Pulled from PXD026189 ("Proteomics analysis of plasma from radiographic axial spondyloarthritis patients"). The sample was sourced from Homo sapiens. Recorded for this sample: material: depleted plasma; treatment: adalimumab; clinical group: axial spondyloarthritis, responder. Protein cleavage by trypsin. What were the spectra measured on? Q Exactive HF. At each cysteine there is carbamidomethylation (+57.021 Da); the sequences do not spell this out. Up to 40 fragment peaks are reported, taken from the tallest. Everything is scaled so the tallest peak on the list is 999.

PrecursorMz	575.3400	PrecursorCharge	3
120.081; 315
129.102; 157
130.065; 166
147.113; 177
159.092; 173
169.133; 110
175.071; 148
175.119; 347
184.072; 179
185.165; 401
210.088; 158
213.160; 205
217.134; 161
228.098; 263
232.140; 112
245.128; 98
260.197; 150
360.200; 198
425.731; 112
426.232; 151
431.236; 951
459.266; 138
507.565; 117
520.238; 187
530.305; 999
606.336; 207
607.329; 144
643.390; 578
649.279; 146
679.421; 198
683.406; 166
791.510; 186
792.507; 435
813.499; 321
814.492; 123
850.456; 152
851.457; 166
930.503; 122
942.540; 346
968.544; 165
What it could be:
1. VLSALQAVQ(+0.98)GLLVAQGR, very strong, 98%
Modified residues: deamidation on Q9
Error: -0.6 ppm
Share of listed intensity explained: 50%
Taxon: Homo sapiens
Observed mass: 1722.998 Da
What each peak is:
- 530.305: y5
- 431.236: y4
- 643.390: y6
- 185.165: a2
- 175.119: y1
- 942.540: y9
- 813.499: y8
- 213.160: b2
- 360.200: y3
- 683.406: b7
- 968.544: b10
- 232.140: y2